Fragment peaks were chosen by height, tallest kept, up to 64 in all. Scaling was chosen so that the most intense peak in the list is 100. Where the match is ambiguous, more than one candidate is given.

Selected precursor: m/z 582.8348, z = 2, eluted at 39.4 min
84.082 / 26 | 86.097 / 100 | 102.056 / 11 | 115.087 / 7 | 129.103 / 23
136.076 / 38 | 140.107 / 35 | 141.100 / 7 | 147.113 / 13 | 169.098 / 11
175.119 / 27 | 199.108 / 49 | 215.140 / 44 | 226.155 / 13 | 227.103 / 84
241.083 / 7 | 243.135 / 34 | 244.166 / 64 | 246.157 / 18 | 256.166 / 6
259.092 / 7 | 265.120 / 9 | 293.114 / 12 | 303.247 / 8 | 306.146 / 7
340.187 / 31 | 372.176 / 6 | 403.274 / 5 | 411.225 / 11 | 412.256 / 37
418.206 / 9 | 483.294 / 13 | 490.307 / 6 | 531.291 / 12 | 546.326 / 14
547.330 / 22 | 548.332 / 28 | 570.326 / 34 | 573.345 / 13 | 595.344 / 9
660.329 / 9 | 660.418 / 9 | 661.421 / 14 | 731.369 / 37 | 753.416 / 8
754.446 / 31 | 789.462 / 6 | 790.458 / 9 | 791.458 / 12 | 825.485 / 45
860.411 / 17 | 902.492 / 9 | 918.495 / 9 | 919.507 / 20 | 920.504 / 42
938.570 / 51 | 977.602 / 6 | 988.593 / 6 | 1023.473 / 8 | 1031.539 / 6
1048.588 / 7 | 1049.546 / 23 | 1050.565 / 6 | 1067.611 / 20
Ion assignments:
86.097  imm(L/I)
227.103  b2
244.166  y2
938.570  y9
199.108  a2
825.485  y8
215.140  int EL-CO
412.256  y4
243.135  int EL
570.326  y6
754.446  y7
340.187  b3
84.082  imm(K-NH3)
129.103  y1-H2O
1067.611  y10
147.113  y1
483.294  y5
226.155  y2-H2O
169.098  int AP
411.225  b4
102.056  imm(E)
595.344  b5
753.416  b7
256.166  int AK[Propionyl]
Matches:
* PELAK[Propionyl]SAPAPK - strong, 90%
PTMs: propionylation on K5
Chemical formula: C53H89N13O16
Matched intensity: 58%
Cleavages seen: 9 of 10
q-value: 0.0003
Organism: Homo sapiens

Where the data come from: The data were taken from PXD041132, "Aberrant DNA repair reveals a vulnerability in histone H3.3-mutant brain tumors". The specimen is from Homo sapiens. The sample: strain: U2OS; material: cells (histone gel bands from total extract). The protease used was trypsin. Tandem mass spectra were obtained on Q Exactive HF by means of HCD fragmentation.